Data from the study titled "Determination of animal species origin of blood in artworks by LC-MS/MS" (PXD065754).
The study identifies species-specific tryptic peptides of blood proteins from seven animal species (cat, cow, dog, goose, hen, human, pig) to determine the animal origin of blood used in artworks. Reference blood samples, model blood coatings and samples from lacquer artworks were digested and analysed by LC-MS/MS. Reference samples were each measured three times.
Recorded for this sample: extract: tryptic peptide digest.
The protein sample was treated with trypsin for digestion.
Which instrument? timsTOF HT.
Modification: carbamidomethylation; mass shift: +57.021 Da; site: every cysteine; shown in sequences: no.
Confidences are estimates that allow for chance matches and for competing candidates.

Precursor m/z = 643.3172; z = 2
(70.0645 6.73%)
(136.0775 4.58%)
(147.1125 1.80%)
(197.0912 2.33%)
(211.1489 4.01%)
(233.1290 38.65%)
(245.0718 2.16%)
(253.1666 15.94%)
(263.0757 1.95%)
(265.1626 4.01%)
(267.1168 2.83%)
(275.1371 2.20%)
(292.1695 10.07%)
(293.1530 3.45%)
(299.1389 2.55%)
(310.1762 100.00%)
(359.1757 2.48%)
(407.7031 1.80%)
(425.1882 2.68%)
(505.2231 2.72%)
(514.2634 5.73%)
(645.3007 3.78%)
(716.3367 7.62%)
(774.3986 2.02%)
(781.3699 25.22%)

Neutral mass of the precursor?
Computed: 1284.620 Da. Method: (m/z − 1.00728) × 2.

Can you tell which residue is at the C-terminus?
K = lysine.

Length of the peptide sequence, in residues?
A total of 10 residues.

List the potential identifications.
LREDMAPYYK (confident)

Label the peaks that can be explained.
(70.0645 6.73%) immonium P
(136.0775 4.58%) immonium Y
(147.1125 1.80%) y(1)
(197.0912 2.33%) ?
(211.1489 4.01%) ?
(233.1290 38.65%) ?
(245.0718 2.16%) ?
(253.1666 15.94%) b(2)-NH3
(263.0757 1.95%) ?
(265.1626 4.01%) ?
(267.1168 2.83%) ?
(275.1371 2.20%) ?
(292.1695 10.07%) ?
(293.1530 3.45%) y(2)-NH3
(299.1389 2.55%) ?
(310.1762 100.00%) y(2)
(359.1757 2.48%) ?
(407.7031 1.80%) ?
(425.1882 2.68%) ?
(505.2231 2.72%) ?
(514.2634 5.73%) b(4)
(645.3007 3.78%) b(5)
(716.3367 7.62%) b(6)
(774.3986 2.02%) ?
(781.3699 25.22%) ?

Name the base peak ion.
At m/z 310.1762: y(2), corresponding to the last 2 residues (YK), charge 1+.

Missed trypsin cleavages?
1 in total, after R2.